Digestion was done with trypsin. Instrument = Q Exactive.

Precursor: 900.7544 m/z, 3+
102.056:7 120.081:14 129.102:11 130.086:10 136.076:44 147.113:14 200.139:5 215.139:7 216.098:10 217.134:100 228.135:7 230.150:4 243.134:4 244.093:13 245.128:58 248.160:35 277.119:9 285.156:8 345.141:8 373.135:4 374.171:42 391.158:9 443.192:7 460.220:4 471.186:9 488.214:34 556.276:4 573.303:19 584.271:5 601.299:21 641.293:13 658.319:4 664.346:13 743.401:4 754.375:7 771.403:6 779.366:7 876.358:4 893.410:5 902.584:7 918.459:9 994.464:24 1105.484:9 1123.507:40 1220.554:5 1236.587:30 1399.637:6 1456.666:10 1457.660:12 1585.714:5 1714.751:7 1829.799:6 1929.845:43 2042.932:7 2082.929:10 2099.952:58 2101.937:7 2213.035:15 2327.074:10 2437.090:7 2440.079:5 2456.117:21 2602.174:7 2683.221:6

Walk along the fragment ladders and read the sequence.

Precursor m/z 900.7544 at 3+ works out to 2699.241 Da neutral mass.

In the y series, reading runs from the C-terminus and begins at water plus a proton (19.018):
y1 147.113: +128.095 = K
y2 248.160: +101.047 = T
y(n) 664.346: +416.186 = an unassigned stretch
y(n) 779.366: +115.020 = D
y(n) 893.410: +114.044 = N
y(n) 994.464: +101.054 = T
y(n) 1123.507: +129.043 = E
y(n) 1236.587: +113.080 = L/I
y(n) 1456.666: +220.079 = possibly G + Y (order not shown)
y(n) 1585.714: +129.048 = E
y(n) 1714.751: +129.037 = E
y(n) 1929.845: +215.094 = possibly N + T, or Q + S (order not shown)
y(n) 2042.932: +113.087 = L/I
y(n) 2099.952: +57.020 = G
y(n) 2213.035: +113.083 = L/I
y(n) 2327.074: +114.039 = N
y(n) 2456.117: +129.043 = E
Whole peptide (MH+) minus the last y ion: 244.13 = possibly F + P, or L/I + M (order not shown)

With a proton (1.007) as the starting point, the b ladder from the N-terminus reads:
b2 245.128: +244.121 = possibly F + P, or L/I + M (order not shown)
b3 374.171: +129.043 = E
b4 488.214: +114.043 = N
b5 601.299: +113.085 = L/I
b6 658.319: +57.020 = G
b7 771.403: +113.084 = L/I

What the steps support is <244.121>ENLGL<215.094>EE<220.079>LETND<416.186>TK; they leave the rest open. Any L could be I.

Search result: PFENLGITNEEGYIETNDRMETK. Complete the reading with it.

244.121 = PF (calculated 244.121)
215.094 = TN (calculated 215.091)
220.079 = GY (calculated 220.085)
416.186 = RME (calculated 416.184)
The whole peptide comes to 2699.238 Da, against 2699.241 measured.

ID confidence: 0.99
Annotation:
m/z 217.13: a2+
m/z 245.13: b2+
m/z 2099.95: y18+
m/z 136.08: imm(Y)
m/z 1929.85: y16+
m/z 374.17: b3+
m/z 1123.51: y9+
m/z 248.16: y2+
m/z 488.21: b4+
m/z 1236.59: y10+
m/z 994.46: y8+
m/z 601.30: b5+
m/z 2456.12: y21+
m/z 573.30: a5+
m/z 2213.04: y19+
m/z 147.11: y1+
m/z 120.08: imm(F)
m/z 244.09: int. EN
m/z 641.29: b6-NH3+
m/z 664.35: y5+
m/z 1457.66: y12+ iso1
m/z 129.10: y1-H2O+
m/z 216.10: int. TN
m/z 1456.67: y12+
m/z 2327.07: y20+
m/z 2082.93: y18-NH3+
m/z 130.09: y1-NH3+
m/z 277.12: int. FE
m/z 1105.48: y9-H2O+
m/z 471.19: b4-NH3+
m/z 391.16: int. FEN
m/z 345.14: int. TNE
m/z 285.16: int. NLG
m/z 228.14: int. NL
m/z 2042.93: y17+
m/z 102.06: imm(E)
m/z 779.37: y6+
m/z 215.14: int. IT
m/z 754.38: b7-NH3+
m/z 1714.75: y14+
m/z 771.40: b7+
m/z 893.41: y7+
m/z 200.14: int. NL-CO
m/z 584.27: b5-NH3+
m/z 1585.71: y13+
m/z 243.13: int. IE
m/z 658.32: b6+
m/z 230.15: y2-H2O+
m/z 373.14: int. NEE
m/z 460.22: a4+